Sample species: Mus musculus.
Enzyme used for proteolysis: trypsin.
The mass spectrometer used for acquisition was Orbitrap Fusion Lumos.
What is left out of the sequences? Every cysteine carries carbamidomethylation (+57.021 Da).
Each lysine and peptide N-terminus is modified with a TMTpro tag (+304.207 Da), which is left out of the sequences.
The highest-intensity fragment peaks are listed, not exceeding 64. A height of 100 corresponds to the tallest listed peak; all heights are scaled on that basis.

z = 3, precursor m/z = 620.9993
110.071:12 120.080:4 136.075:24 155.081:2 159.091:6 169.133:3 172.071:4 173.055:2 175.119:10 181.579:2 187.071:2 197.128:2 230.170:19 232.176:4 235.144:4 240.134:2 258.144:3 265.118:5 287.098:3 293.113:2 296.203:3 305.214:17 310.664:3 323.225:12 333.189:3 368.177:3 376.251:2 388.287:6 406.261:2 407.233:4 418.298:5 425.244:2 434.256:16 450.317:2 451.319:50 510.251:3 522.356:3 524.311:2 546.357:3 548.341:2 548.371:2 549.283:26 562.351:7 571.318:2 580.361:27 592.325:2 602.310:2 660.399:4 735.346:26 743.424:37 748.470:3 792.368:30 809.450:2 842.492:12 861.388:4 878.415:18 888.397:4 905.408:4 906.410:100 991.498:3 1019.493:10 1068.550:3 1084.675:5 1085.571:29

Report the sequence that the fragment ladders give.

The precursor is at m/z 620.9993, its charge is 3+, and its neutral mass is 1859.976 Da.

The y series is read from the C-terminus and starts from water plus a proton (19.018):
y1 451.319: +432.301 = K(+304.21)
y2 580.361: +129.042 = E
y3 743.424: +163.063 = Y
y4 842.492: +99.068 = V
End of the y ladder to MH+: 1018.49 = an unassigned stretch

Beginning at a proton (1.007), read the b ions from the N-terminus:
b1 434.256: +433.249 = E with the terminal +304.21
b2 549.283: +115.027 = D
b? 735.346: +186.063 = a gap that may be W, or A + D, or E + G (this step gives no order)
b? 792.368: +57.022 = G
b? 906.410: +114.042 = N
b? 1019.493: +113.083 = L/I

From these steps alone: ED<186.063>GNLVYEK. Leu and Ile weigh the same, so both are written L.

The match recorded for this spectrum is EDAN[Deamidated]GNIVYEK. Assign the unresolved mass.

AN[Deamidated] weighs 186.064, for the gap of 186.063.
The whole peptide comes to 1859.976 Da, against 1859.976 measured.

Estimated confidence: firm
Ion assignments:
136.08: immonium Y
172.07: internal GN
173.06: internal N[Deamidated]G
187.07: internal DA
265.12: internal YE-CO
287.10: internal N[Deamidated]GN
293.11: internal YE
305.21: cleaved tag
406.26: a_1
434.26: b_1
451.32: y_1
549.28: b_2
562.35: y_2-H2O
580.36: y_2
592.33: a_3
602.31: b_3-H2O
735.35: b_4
743.42: y_3
792.37: b_5
842.49: y_4
878.42: a_6
888.40: b_6-H2O
906.41: b_6
991.50: a_7
1019.49: b_7